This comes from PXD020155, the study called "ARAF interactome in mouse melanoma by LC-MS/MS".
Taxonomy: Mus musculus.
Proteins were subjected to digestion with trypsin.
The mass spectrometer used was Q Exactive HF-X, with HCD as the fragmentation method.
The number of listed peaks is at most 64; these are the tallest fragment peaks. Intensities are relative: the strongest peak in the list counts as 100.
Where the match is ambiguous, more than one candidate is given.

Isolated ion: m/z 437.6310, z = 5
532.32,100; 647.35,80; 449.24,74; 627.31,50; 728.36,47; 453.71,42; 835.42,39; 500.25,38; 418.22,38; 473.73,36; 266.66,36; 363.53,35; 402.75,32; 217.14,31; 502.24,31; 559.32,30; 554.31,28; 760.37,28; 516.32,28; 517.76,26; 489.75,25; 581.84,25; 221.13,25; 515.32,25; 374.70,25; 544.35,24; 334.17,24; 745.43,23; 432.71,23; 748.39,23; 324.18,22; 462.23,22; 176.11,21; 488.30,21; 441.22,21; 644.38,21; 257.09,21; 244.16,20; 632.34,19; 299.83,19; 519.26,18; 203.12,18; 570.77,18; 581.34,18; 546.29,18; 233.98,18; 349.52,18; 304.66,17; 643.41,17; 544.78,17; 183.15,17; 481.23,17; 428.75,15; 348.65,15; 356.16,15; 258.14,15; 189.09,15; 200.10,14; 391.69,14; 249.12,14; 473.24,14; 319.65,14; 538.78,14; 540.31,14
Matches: {"NGFTLHRNPIAQSTDGARTK": "90%"}
Elemental formula: C92H150N32O30 | Monoisotopic mass: 2183.1196 Da | Precursor mass error: -0.4 ppm | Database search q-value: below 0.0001 | From protein: F-box/SPRY domain-containing protein 1 (Fbxo45, Q8K3B1) | Location: 128-147 | Precursor neutral mass: 2183.119 Da | Stretches of unproven order: N1-P9, A11-Q12, G16-K20
Peak labels: y5 = 532.32, y6 = 647.35, y8 = 835.42, y8²⁺ = 418.22, y9-NH3²⁺ = 473.73, y5²⁺ = 266.66, y10²⁺ = 517.76, y7²⁺ = 374.70, y7 = 748.39, y6²⁺ = 324.18, b8-NH3²⁺ = 462.23, b9²⁺ = 519.26, y9-H2O²⁺ = 473.24